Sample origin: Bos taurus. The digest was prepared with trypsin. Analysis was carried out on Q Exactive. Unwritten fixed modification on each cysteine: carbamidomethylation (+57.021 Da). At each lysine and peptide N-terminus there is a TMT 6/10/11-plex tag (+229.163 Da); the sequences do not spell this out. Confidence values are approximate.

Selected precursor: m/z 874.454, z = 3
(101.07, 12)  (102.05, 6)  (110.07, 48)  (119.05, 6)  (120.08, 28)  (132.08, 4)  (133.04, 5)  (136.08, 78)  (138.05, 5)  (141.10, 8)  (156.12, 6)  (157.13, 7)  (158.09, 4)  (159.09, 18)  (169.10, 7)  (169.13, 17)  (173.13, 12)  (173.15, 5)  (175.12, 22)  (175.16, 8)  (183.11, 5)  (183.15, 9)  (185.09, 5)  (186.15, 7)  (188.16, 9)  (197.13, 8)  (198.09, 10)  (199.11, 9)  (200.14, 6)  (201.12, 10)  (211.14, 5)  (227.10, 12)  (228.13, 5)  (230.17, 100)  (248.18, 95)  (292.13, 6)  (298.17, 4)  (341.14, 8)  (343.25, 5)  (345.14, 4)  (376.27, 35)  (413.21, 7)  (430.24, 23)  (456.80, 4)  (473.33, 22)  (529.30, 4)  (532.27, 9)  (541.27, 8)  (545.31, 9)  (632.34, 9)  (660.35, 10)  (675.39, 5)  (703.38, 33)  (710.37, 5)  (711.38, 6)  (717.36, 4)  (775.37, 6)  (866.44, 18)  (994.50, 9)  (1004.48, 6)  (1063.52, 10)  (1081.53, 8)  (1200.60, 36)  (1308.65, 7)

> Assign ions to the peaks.
y1: 175.12
y4: 430.24
y5: 529.30
y6: 660.35
y7: 775.37
y9: 1004.48
y11: 1200.60
b1: 343.25
b3: 545.31
b4: 632.34
b5: 703.38
b6: 866.44
b7: 994.50
b8: 1081.53
b10: 1308.65
y1-NH3: 158.09
y4-NH3: 413.21
b8-H2O: 1063.52
a5: 675.39
int PVT: 298.17
int TQD: 345.14
imm(Q): 101.07
imm(Y): 136.08
tag ion: 230.17

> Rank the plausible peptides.
1. LSDSAYQSINIPVTQDMVPSAR: confident

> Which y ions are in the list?
y1, y4, y5, y6, y7, y9 and y11.